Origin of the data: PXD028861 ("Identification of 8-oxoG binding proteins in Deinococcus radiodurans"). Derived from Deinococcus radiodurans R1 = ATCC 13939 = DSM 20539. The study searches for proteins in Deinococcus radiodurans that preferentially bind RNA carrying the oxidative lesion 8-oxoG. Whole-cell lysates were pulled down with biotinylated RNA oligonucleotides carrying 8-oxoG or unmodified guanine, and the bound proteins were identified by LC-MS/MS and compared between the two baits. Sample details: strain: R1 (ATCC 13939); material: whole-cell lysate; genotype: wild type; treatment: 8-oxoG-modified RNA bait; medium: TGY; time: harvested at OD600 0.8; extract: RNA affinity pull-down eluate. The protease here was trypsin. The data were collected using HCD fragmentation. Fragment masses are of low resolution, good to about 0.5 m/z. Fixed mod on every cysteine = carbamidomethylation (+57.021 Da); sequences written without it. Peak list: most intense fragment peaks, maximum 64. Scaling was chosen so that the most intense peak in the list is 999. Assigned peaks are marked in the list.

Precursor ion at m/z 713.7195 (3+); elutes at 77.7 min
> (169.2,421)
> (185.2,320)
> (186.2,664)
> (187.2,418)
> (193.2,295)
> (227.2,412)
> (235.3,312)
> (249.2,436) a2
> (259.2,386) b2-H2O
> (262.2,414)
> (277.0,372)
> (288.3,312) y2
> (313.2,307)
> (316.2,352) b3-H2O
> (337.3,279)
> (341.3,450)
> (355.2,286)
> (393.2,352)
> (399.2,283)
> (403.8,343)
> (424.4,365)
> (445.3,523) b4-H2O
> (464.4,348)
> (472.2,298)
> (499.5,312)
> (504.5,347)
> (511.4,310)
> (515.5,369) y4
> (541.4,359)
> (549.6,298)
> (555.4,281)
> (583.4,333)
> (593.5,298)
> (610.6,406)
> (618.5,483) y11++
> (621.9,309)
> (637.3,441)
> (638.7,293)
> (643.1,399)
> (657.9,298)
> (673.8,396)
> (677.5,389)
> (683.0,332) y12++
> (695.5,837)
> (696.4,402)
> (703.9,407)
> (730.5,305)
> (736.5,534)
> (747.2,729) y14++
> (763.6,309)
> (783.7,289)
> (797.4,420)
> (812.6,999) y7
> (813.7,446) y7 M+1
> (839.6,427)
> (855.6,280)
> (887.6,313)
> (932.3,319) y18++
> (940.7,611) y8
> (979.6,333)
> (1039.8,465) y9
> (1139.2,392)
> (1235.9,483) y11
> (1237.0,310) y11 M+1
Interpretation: EFGELAGAEPVVKPAEVQLR
Chance of being right: 99%
PTMs: none; Precursor error: -0.2 ppm; Share of listed intensity explained: 30%; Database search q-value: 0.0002; Protein match: Ferredoxin/ferredoxin--NADP reductase, putative (DR_0496, Q9RX19); Organism: Deinococcus radiodurans; Residues whose order the peaks leave open: E1-F2, G3-A6, G7-A8, P10-V11, P14-E16, V17-Q18, L19-R20